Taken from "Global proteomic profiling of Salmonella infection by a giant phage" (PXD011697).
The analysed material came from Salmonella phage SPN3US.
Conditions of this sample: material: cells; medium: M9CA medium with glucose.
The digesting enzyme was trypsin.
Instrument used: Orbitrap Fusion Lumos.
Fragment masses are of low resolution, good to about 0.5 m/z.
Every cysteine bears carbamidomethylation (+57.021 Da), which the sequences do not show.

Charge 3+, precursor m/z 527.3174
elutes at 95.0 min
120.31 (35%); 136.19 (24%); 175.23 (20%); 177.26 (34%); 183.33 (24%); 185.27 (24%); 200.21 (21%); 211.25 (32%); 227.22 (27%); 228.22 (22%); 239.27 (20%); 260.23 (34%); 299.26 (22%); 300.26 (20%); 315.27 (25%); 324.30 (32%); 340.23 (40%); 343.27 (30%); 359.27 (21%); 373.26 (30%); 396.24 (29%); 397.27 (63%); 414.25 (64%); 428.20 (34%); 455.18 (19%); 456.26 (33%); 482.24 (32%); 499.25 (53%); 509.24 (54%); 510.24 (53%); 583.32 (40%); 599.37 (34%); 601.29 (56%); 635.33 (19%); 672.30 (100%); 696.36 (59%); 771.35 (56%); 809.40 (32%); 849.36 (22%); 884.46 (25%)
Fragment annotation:
  175.23 y1
  359.27 y3
  601.29 y5
  672.30 y6
  771.35 y7
  884.46 y8
  499.25 y9 2+
  373.26 b3
  583.32 b5
  696.36 b6
  809.40 b7
  455.18 b8 2+
  396.24 b7-H2O 2+
Assignment: MQLPLILVANQALR
Estimated confidence: 0.99
Monoisotopic mass: 1578.9280 Da; Precursor mass error: +1.5 ppm; Explained intensity: 38%; Backbone bonds with an ion: 8 of 13; Neutral mass: 1578.930 Da